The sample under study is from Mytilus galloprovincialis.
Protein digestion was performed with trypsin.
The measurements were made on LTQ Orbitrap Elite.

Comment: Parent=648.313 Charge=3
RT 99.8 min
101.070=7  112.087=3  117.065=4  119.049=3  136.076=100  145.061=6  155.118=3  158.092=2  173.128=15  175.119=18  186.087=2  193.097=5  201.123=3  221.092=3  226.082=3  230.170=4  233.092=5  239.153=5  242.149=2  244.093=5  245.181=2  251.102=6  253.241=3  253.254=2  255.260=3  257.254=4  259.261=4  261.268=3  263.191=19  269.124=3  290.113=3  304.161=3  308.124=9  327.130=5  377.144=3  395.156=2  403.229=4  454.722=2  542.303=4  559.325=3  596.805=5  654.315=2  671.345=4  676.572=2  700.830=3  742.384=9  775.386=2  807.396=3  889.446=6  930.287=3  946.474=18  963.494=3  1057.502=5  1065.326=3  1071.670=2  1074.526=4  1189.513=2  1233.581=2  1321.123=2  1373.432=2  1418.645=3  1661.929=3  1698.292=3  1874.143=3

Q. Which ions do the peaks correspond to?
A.
175.119: y1
304.161: y2
403.229: y3
559.325: y4
963.494: y8
596.805: y10^2
654.315: y11^2
145.061: b2
308.124: b3
395.156: b4
158.092: y1-17
542.303: y4-17
671.345: y5-17
742.384: y6-17
889.446: y7-17
946.474: y8-17
1074.526: y9-17
1418.645: y12-17
290.113: b3-18
377.144: b4-18
117.065: a2
173.128: int(SL-28)
186.087: int(QG)
193.097: int(GY-28)
201.123: int(SL)
221.092: int(GY)
233.092: int(YS-18)
242.149: int(LQ)
244.093: int(QD)
251.102: int(YS)
101.070: immonium Q
112.087: immonium R-17
136.076: immonium Y

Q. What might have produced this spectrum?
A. SGYSLQDTQGFAERVER
Probability: 0.99

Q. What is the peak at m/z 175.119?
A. The signal at m/z 175.119 corresponds to y1, namely the last residue (R), charge 1+.